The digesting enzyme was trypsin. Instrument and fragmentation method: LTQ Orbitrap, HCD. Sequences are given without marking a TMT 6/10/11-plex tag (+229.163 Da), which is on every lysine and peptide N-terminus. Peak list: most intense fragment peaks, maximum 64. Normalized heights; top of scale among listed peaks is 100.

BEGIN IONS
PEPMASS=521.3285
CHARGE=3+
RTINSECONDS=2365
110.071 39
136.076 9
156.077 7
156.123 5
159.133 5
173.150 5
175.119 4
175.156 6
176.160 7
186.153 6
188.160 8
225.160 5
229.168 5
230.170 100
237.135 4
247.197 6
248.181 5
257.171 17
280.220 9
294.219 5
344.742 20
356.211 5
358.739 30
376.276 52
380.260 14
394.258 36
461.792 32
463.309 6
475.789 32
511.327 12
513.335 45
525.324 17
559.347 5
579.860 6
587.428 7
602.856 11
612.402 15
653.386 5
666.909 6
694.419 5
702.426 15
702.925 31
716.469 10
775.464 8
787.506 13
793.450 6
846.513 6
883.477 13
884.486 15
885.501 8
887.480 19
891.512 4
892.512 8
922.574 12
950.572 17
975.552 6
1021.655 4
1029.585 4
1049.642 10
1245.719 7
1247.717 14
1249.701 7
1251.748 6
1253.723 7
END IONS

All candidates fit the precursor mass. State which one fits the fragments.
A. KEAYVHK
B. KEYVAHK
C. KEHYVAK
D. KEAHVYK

Best fit: A

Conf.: confident, 99%
Fragment assignments: imm H (110.071), imm Y (136.076), cleaved tag (230.170), int(VH) (237.135), y2 2+ (257.171), b1 2+ (294.219), b2 2+ (358.739), y1 (376.276), b3 2+ (394.258), b4 2+ (475.789), y2 (513.335), b5 2+ (525.324), b1 (587.428), y3 (612.402), b2 (716.469), y4 (775.464), b3 (787.506), y5 (846.513), a4 (922.574), b4 (950.572), y6 (975.552), b5 (1049.642)